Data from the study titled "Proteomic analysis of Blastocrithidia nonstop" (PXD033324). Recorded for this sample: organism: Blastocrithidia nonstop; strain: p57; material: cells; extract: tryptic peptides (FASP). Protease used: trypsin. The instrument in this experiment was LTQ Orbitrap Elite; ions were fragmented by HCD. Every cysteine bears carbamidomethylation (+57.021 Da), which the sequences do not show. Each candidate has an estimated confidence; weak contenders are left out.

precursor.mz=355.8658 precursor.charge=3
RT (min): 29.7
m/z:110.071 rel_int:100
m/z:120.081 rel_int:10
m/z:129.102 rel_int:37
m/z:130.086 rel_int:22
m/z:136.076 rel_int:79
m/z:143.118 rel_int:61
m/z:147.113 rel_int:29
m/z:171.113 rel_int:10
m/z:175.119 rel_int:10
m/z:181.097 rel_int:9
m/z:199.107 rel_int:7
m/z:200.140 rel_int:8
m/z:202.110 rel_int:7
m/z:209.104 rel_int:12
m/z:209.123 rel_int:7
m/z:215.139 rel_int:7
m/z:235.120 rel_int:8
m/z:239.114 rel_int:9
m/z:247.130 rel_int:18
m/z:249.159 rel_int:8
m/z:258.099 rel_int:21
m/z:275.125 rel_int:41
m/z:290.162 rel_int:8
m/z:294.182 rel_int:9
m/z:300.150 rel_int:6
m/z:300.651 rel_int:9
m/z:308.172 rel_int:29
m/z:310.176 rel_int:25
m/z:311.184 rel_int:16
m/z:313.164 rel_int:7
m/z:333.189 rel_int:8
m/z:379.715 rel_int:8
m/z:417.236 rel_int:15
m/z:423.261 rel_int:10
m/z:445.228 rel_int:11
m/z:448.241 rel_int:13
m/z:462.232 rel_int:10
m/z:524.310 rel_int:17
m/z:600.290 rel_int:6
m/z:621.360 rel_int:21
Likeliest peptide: GLHHPTLYK (99%)
Mods: none
Formula: C50H76N14O12
Calculated mass: 1064.5767 Da
Precursor error: -1.1 ppm
Cleavages seen: 7 of 8
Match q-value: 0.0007
Neutral mass: 1064.576 Da
Stretches of unproven order: G1-L2
What each peak is: 110.071 -> Imm-H | 136.076 -> Imm-Y | 143.118 -> a2 | 275.125 -> int(HH) | 129.102 -> y1-H2O | 147.113 -> y1 | 308.172 -> b3 | 310.176 -> y2 | 130.086 -> y1-NH3 | 621.360 -> y5 | 247.130 -> int(HH-CO) | 524.310 -> y4 | 311.184 -> y5(2+) | 417.236 -> a4 | 448.241 -> y7(2+) | 445.228 -> b4 | 171.113 -> b2 | 423.261 -> y3 | 181.097 -> int(PT-H2O) | 290.162 -> b3-H2O | 379.715 -> y6(2+) | 235.120 -> int(HP) | 215.139 -> int(TL) | 199.107 -> int(PT) | 313.164 -> b6-H2O(2+)